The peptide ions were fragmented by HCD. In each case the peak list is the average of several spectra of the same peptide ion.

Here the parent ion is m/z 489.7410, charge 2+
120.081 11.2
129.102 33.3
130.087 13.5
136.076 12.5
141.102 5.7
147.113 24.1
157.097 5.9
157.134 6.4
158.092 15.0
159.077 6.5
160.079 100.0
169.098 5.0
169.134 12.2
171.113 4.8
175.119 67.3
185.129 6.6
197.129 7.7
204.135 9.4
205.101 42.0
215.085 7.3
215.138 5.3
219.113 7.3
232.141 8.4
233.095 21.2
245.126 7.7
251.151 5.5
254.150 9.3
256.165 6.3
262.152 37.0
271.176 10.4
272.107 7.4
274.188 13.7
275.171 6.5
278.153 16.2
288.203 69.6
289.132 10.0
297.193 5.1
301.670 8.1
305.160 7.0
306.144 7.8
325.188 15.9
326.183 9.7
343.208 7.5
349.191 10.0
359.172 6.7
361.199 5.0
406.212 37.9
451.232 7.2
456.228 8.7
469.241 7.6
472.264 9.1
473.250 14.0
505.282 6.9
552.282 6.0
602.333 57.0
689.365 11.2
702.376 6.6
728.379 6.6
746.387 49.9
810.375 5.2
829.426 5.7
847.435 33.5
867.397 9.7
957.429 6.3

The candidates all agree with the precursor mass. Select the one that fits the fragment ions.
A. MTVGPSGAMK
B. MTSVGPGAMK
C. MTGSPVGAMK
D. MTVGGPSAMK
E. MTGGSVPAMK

The answer is C. b and y ions matched: 7 for A, 7 for B, 11 for C, 6 for D and 7 for E.

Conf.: confident, 99%
Assignments:
- 602.333: y(6)+
- 746.387: y(8)+
- 205.101: a(2)+
- 406.212: y(4)+
- 847.435: y(9)+
- 129.102: y(1)-H2O+
- 147.113: y(1)+
- 233.095: b(2)+
- 278.153: y(2)+
- 325.188: internal PVGA
- 130.087: y(1)-NH3+
- 689.365: y(7)+
- 349.191: y(3)+
- 254.150: internal PVG
- 456.228: internal PVGAM
- 301.670: y(6)++
- 272.107: b(3)-H2O+
- 215.085: b(2)-H2O+
- 505.282: y(5)+
- 359.172: internal VGAM
- 728.379: y(8)-H2O+
- 829.426: y(9)-H2O+